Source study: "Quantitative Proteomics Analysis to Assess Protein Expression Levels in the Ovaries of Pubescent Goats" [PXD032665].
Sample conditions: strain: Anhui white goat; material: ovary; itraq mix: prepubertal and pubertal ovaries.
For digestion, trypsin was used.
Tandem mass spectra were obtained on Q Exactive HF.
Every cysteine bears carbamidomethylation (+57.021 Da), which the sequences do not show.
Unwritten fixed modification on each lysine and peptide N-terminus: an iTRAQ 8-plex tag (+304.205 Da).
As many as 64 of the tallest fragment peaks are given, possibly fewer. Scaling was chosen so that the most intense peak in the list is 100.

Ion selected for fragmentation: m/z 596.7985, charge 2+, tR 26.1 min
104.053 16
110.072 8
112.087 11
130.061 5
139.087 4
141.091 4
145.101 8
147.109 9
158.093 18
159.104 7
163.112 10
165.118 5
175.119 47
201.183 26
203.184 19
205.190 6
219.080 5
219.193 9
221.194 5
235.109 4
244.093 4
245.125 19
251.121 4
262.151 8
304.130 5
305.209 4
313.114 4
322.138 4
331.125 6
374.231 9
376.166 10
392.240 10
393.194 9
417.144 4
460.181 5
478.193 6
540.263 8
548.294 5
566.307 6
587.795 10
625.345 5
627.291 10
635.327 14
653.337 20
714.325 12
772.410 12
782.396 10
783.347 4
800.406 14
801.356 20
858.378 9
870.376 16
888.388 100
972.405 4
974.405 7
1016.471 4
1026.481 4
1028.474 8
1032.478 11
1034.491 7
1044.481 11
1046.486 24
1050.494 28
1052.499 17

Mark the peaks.
175.119 y1; 262.151 y2; 393.194 y3; 540.263 y4; 627.291 y5; 714.325 y6; 801.356 y7; 392.240 b1; 566.307 b3; 653.337 b4; 800.406 b5; 158.093 y1-NH3; 245.125 y2-NH3; 376.166 y3-NH3; 783.347 y7-H2O; 548.294 b3-H2O; 635.327 b4-H2O; 782.396 b5-H2O; 625.345 a4; 772.410 a5; 587.795 p-H2O++; 304.130 internal SSF-H2O; 322.138 internal SSF; 104.053 imm M; 112.087 imm R-NH3

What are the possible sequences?
SSSSFMSR 99%

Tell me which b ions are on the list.
b1, b3, b4 and b5.

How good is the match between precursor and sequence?
Taking 596.8003 as the calculated m/z, the error equals -3.0 ppm.

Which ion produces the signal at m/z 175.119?
m/z 175.119 is due to y1, that is, the last residue (R), charge 1+.

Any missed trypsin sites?
It has none.